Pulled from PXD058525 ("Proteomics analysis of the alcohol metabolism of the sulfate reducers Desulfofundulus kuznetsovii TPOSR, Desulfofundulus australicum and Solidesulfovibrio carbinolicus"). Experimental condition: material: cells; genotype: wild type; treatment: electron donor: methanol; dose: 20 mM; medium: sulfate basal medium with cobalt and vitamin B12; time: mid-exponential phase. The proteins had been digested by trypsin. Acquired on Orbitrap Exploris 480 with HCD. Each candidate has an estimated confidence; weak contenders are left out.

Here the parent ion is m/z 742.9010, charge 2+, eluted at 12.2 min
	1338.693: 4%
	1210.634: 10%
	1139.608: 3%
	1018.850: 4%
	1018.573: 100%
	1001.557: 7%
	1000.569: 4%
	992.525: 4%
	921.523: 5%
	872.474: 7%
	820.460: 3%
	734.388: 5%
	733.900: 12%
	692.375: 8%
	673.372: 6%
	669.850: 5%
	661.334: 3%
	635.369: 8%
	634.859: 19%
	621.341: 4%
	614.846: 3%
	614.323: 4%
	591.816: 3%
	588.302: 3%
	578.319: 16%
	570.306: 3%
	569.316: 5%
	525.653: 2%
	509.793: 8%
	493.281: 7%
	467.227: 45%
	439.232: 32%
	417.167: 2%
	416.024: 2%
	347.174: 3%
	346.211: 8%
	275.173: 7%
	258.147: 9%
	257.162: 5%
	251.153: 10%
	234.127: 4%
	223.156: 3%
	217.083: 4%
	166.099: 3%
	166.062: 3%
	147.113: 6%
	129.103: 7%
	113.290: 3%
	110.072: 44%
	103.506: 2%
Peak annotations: y1+ +K 147.113 | y2+ +Q 275.173 | y3+ +A 346.211 | y4+ +F 493.281 | y5+ +Q 621.341 | y6+ +A 692.375 | y7+ +K 820.460 | y8+ +T 921.523 | y9+ +P 1018.573 | y9++ 509.793 | y10++ +H 578.319 | y11++ +L 634.859 | b2+ +TD 217.083 | b4+ +LH 467.227 | b9+ 992.525 | b10+ +F 1139.608 | b10++ 570.306 | b11+ +A 1210.634 | b12+ +Q 1338.693 | b12++ 669.850 | y1-H2O+ 129.103 | y2-H2O+ 257.162 | y2-NH3+ 258.147 | y9-H2O+ 1000.569 | y9-NH3+ 1001.557 | y10-H2O++ 569.316 | b12-NH3++ 661.334 | a4+ 439.232 | p-H2O++ 733.900 | p-NH3++ 734.388 | int(LH-CO) 223.156 | int(LH) 251.153 | int(AQF) 347.174 | int(PTKAQF) 673.372 | immonium H 110.072
First choice: TDLHPTKAQFAQK
Confidence: high
Monoisotopic mass: 1483.7783 Da; Error: +6.1 ppm; Bonds covered: 11 of 12; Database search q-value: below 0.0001; Precursor neutral mass: 1483.787 Da; Order taken from the database: T1-D2